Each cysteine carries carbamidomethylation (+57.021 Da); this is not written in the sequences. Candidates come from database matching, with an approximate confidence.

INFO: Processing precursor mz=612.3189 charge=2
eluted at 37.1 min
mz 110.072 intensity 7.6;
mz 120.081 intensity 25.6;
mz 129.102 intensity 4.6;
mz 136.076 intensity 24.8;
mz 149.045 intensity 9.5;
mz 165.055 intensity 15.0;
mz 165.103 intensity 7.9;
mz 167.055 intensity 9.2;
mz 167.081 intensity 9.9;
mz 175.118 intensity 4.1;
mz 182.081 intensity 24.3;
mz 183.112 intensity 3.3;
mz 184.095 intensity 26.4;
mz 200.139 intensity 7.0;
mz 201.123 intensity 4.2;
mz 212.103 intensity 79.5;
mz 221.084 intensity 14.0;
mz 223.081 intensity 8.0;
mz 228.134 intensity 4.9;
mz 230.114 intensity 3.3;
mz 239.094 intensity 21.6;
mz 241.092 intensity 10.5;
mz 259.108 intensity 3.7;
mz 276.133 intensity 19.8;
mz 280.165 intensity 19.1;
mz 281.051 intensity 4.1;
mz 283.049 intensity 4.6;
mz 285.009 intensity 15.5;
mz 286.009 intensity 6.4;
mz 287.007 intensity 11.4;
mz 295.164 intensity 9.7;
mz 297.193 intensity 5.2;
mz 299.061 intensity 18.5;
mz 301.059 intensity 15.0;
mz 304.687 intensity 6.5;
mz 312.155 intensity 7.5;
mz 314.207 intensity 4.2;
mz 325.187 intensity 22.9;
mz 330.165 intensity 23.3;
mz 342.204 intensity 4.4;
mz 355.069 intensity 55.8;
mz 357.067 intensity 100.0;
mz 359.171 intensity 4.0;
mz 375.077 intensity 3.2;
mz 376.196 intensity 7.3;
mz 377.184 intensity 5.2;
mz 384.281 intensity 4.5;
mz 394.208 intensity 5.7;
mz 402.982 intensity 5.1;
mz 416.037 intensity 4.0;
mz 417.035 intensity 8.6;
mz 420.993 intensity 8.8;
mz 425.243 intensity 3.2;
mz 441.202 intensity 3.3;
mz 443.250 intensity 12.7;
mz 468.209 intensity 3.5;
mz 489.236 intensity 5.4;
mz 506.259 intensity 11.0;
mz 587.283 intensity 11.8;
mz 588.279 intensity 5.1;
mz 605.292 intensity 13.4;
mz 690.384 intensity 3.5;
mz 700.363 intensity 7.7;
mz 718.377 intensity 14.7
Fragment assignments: 120.08 -> immonium F | 136.08 -> immonium Y | 182.08 -> y1+ | 259.11 -> b2-NH3+ | 276.13 -> b2+ | 295.16 -> y2+ | 325.19 -> int IPN | 359.17 -> b3-H2O+ | 377.18 -> b3+ | 443.25 -> int TK(+100.02)I | 489.24 -> y4-NH3+ | 506.26 -> y4+ | 587.28 -> b4-H2O+ | 605.29 -> b4+ | 690.38 -> a5+ | 700.36 -> b5-H2O+ | 718.38 -> b5+
Leading candidate: FQTK(+100.02)IPNIY
Reliability: strong, 90%
Mods: succinylation on K4
Theoretical neutral mass: 1222.6234 Da
Mass error: -0.1 ppm
Matched intensity: 26%
Cleavages seen: 6 of 8
From protein: Dihydrolipoyl dehydrogenase, mitochondrial (Dld, O08749)
Taxon: Mus musculus
Peptide ends: one end was not made by the enzyme

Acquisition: Sample from Mus musculus. Peptides were generated by digestion with trypsin. Instrument = Q Exactive HF; fragmentation = HCD.